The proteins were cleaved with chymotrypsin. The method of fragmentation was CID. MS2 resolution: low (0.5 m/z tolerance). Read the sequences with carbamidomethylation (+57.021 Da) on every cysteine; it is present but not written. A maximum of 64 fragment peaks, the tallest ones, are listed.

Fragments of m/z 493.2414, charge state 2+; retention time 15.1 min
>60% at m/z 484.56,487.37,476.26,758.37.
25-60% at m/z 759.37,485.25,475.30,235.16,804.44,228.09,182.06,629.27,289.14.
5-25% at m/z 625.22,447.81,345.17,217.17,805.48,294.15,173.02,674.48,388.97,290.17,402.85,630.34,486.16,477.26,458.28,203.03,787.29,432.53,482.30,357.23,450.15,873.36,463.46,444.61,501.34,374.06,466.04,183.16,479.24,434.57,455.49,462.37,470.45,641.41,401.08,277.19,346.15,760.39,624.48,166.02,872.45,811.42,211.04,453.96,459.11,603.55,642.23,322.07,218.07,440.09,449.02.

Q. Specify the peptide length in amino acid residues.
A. It has 7 residues.

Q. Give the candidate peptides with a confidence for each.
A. LNEQRYY
Match probability: 0.99

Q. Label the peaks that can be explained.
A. {"y1+": 182.06, "b2-NH3+": 211.04, "b2+": 228.09, "y2+": 345.17, "b3+": 357.23, "p-H2O++": 484.56, "b4+": 485.25, "b4+ M+1": 486.16, "y3+": 501.34, "y4+": 629.27, "b5+": 641.41, "y5+": 758.37, "b6+": 804.44, "b6+ M+1": 805.48, "y6+": 872.45}